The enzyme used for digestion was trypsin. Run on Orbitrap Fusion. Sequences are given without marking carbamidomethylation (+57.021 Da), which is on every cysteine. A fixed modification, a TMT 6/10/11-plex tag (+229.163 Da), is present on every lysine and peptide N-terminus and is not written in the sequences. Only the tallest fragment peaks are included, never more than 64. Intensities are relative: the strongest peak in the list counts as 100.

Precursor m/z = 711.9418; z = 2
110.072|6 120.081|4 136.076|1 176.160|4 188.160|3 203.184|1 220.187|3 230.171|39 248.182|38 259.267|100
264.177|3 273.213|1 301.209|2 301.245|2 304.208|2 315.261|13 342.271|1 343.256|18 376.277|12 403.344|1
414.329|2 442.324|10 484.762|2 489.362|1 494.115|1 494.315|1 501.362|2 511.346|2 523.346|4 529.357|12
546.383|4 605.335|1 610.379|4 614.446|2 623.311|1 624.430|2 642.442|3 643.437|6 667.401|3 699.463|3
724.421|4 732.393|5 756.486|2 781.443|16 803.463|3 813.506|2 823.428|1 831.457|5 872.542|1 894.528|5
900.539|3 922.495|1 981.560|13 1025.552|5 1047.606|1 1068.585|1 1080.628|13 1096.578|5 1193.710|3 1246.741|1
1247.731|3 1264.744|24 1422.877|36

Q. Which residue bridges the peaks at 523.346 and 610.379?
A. The spacing comes out at 87.033. That corresponds to serine (S), residue mass 87.032.

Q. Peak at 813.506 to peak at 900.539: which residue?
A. A residue mass of 87.032, that of serine (S), matches the observed gap of 87.033.

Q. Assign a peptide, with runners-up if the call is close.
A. IVSLGGGSFK
Estimated probability: 99%

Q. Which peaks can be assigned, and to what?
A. [(376.277, "y1"), (523.346, "y2"), (610.379, "y3"), (667.401, "y4"), (724.421, "y5"), (781.443, "y6"), (894.528, "y7"), (981.560, "y8"), (1080.628, "y9"), (343.256, "b1"), (442.324, "b2"), (529.357, "b3"), (642.442, "b4"), (699.463, "b5"), (756.486, "b6"), (813.506, "b7"), (900.539, "b8"), (1047.606, "b9"), (511.346, "b3-H2O"), (624.430, "b4-H2O"), (315.261, "a1"), (414.329, "a2"), (501.362, "a3"), (614.446, "a4"), (872.542, "a8"), (1422.877, "precursor"), (120.081, "Imm-F"), (230.171, "whole tag")]

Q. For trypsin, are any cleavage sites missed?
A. None present.

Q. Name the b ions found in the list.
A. b1, b2, b3, b4, b5, b6, b7, b8 and b9.